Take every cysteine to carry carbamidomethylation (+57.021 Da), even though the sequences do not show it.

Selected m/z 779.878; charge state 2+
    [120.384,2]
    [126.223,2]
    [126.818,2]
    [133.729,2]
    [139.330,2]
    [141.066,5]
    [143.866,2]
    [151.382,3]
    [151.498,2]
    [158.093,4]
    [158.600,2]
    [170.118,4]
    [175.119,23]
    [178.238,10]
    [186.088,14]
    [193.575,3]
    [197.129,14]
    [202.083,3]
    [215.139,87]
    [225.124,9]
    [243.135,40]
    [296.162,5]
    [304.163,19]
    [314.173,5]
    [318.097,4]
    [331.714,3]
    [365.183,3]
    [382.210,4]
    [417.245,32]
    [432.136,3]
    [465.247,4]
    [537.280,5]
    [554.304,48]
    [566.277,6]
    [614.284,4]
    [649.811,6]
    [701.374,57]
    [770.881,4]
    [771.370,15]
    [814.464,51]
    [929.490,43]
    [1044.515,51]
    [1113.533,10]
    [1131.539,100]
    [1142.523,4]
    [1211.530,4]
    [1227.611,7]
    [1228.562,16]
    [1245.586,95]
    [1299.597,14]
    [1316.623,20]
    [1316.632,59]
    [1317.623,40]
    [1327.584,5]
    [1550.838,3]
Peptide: ELANSDDLFHLER
Estimated confidence: 0.99
Elemental formula: C67H103N19O24
Calculated monoisotopic mass: 1557.7423 Da
Explained intensity: 81%
Bond coverage: 11 of 12
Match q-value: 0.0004
From protein: Eukaryotic translation initiation factor 3 subunit A (LOC113502878, A0A7E5WI27)
Residues: 457-469
Precursor neutral mass: 1557.741 Da
Peptide ends: one end was not made by the enzyme
Order not fixed by the main ion series: E1-L2
Peak labels:
y_1-NH3	158.093
y_1	175.119
int. AN	186.088
int. NS	202.083
a_2	215.139
b_2-H2O	225.124
b_2	243.135
b_3-H2O	296.162
y_2	304.163
b_3	314.173
int. SDD	318.097
y_3	417.245
int. NSDD	432.136
y_7^2+	465.247
y_4-NH3	537.280
y_4	554.304
y_9^2+	566.277
y_10-H2O^2+	614.284
y_11-H2O^2+	649.811
y_5	701.374
parent-H2O^2+	770.881
parent-NH3^2+	771.370
y_6	814.464
y_7	929.490
y_8	1044.515
y_9-H2O	1113.533
y_9	1131.539
b_10	1142.523
y_10-NH3	1228.562
y_10	1245.586
y_11-NH3	1299.597
y_11	1316.623

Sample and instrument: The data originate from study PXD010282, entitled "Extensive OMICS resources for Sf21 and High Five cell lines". The study's record names Spodoptera frugiperda and Trichoplusia ni. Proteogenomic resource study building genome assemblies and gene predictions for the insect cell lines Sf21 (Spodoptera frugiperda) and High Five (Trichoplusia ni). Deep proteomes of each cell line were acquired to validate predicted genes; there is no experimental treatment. The sample: strain: High Five; material: cells; extract: tryptic peptides, high pH reversed-phase prefractionated; method: MaxQuant Andromeda peak list, HCD FTMS. The peptides result from digestion with trypsin. Fragment peaks have been charge-reduced to 1+ wherever their charge could be determined.